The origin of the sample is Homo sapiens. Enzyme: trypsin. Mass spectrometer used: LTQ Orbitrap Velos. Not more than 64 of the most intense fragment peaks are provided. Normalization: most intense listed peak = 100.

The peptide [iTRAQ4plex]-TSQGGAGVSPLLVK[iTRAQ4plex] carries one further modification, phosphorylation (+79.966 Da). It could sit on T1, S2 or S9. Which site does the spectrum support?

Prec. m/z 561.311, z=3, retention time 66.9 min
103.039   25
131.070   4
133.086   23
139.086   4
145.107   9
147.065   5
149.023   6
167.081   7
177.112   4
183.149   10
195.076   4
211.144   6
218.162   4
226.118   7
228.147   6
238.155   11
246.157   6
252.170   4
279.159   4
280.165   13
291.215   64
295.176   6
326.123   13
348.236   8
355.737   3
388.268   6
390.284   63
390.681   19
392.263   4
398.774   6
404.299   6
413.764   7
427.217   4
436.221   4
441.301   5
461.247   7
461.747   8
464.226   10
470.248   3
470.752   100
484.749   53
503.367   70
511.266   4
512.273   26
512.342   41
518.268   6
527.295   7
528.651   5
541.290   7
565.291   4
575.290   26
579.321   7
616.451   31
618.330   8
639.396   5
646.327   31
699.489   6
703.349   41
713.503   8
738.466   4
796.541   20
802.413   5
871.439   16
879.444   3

Result: site S9, [iTRAQ4plex]-TSQGGAGVS[Phospho]PLLVK[iTRAQ4plex]. S9, not S2, is consistent with b5 at 575.290, b6 at 646.327 and b7 at 703.349. The fragment evidence, b5 at 575.290, b6 at 646.327 and b7 at 703.349, agrees with S9 but not with T1.

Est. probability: 99%
Identified fragments:
y1	291.215
y2	390.284
y3	503.367
y4	616.451
y5	713.503
b1	246.157
b3	461.247
b4	518.268
b5	575.290
b6	646.327
b7	703.349
b8	802.413
y7-H3PO4^2	441.301
b9-H3PO4	871.439
a1	218.162
a6	618.330
precursor-H3PO4^3	528.651
internal PL-CO	183.149
internal PL	211.144
tag ion	145.107